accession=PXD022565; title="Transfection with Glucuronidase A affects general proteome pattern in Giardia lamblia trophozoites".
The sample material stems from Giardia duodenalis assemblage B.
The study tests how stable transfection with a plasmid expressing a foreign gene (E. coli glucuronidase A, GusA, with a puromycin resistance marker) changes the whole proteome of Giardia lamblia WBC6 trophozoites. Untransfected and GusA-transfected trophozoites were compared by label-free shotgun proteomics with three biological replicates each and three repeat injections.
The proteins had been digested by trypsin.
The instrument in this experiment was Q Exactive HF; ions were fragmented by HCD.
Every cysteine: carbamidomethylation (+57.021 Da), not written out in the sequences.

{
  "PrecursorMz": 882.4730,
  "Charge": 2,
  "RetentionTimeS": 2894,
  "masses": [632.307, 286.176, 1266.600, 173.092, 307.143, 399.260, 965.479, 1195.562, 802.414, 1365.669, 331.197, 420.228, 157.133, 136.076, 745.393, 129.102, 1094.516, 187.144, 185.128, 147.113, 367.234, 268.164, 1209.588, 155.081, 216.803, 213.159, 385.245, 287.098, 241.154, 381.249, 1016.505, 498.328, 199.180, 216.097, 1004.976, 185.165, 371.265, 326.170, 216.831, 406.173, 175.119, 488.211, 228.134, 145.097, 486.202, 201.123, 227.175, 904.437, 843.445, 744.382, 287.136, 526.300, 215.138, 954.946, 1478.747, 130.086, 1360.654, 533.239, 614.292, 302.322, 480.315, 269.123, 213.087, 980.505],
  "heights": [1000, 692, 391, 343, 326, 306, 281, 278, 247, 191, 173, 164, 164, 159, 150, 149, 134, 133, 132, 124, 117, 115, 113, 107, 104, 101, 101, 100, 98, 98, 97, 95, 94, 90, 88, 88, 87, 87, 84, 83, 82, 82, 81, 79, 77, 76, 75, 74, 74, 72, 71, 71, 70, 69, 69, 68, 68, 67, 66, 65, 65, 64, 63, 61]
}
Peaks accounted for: 129.10 y1-H2O, 130.09 y1-NH3, 136.08 imm Y, 145.10 a2, 147.11 y1, 155.08 b2-H2O, 157.13 int(AL-CO), 173.09 b2, 185.13 int(AL), 185.17 int(LV-CO), 199.18 int(LL-CO), 213.09 int(PD), 213.16 int(LV), 227.18 int(LL), 268.16 b3-H2O, 286.18 b3, 307.14 y2, 326.17 int(LPD), 371.27 a4, 381.25 b4-H2O, 385.25 int(LVAT), 399.26 b4, 420.23 y3, 480.32 b5-H2O, 486.20 int(PDIC), 498.33 b5, 614.29 y5-H2O, 632.31 y5, 745.39 y6, 802.41 y7, 965.48 y8, 1094.52 y9, 1195.56 y10, 1266.60 y11, 1365.67 y12, 1478.75 y13
Candidate sequences:
#1 TALLVATEYGLPDICK | 90%
PTMs: only the fixed ones | Mass error: +7.9 ppm | Explained intensity: 74% | Backbone bonds with an ion: 13 of 15 | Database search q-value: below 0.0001